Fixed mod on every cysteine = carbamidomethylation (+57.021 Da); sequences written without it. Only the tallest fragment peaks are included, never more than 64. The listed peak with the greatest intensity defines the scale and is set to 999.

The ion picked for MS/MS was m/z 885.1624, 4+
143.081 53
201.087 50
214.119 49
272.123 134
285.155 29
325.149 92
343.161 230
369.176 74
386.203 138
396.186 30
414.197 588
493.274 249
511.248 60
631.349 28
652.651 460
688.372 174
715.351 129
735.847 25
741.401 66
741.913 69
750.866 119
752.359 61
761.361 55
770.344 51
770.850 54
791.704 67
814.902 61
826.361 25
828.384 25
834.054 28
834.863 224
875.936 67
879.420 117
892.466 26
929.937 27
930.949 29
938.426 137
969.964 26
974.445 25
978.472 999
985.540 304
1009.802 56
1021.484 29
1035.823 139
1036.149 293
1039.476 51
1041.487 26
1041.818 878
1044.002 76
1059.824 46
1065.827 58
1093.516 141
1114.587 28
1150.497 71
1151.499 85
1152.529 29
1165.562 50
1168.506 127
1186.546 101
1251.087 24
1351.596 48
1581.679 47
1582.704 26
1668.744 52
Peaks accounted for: 715.351 y_13^2+, 750.866 y_14^2+ +A, 814.902 y_15^2+ +Q, 879.420 y_16^2+ +E, 929.937 y_17^2+ +T, 978.472 y_18^2+ +P, 652.651 y_18^3+, 1093.516 y_20^2+ +TE, 1186.546 y_22^2+ +GE, 834.054 y_23^3+ +Q, 1041.818 y_29^3+, 143.081 b_2 +AA, 272.123 b_3 +E, 343.161 b_4 +A, 414.197 b_5 +A, 511.248 b_6 +P, 1351.596 b_14, 1581.679 b_16 +TE, 969.964 y_18-NH3^2+, 325.149 b_4-H2O, 396.186 b_5-H2O, 386.203 a_5, 201.087 int AE, 369.176 int EAAP
Top hit: AAEAAPPTQEAQGETEPTEQAPDALEQAADTSRR selected as M+1
Confidence in the match: very likely
Other possibilities: none
Mods: none | Elemental formula: C144H230N44O60 | Share of listed intensity explained: 60% | Cleavages seen: 14 of 33 | Order not fixed by the main ion series: P7-A11, G13-E14, T15-E16, P22-R34

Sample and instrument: Organism: Homo sapiens. The protein sample was treated with trypsin for digestion. How were the ions fragmented? By HCD.